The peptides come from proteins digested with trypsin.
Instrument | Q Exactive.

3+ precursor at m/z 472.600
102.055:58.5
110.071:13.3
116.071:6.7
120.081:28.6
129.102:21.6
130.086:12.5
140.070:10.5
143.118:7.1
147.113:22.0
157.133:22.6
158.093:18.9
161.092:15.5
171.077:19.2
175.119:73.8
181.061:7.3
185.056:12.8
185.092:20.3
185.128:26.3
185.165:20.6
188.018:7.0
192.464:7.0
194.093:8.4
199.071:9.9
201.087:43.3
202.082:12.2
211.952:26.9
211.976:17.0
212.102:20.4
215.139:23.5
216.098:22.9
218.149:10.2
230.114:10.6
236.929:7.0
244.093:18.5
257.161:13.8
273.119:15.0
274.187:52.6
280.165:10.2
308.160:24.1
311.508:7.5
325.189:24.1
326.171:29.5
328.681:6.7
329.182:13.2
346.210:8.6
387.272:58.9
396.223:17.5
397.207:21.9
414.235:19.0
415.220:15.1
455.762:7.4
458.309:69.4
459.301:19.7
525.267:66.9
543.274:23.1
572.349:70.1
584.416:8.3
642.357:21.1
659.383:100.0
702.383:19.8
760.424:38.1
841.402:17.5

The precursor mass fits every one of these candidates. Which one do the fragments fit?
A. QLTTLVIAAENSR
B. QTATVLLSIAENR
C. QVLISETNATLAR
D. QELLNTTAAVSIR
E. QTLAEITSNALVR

The answer is E, QTLAEITSNALVR.

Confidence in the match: firm, 99%
Ion assignments: 102.055: immonium E | 157.133: internal-LA-28 | 158.093: y1-17 | 175.119: y1 | 185.128: internal-LA | 201.087: internal-AE | 202.082: internal-SN | 212.102: b2-18 | 215.139: internal-TL | 230.114: b2 | 257.161: y2-17 | 273.119: internal-SNA | 274.187: y2 | 325.189: b3-18 | 326.171: b3-17 | 387.272: y3 | 396.223: b4-18 | 397.207: b4-17 | 414.235: b4 | 415.220: internal-TLAE | 458.309: y4 | 525.267: b5-18 | 543.274: b5 | 572.349: y5 | 642.357: y6-17 | 659.383: y6 | 760.424: y7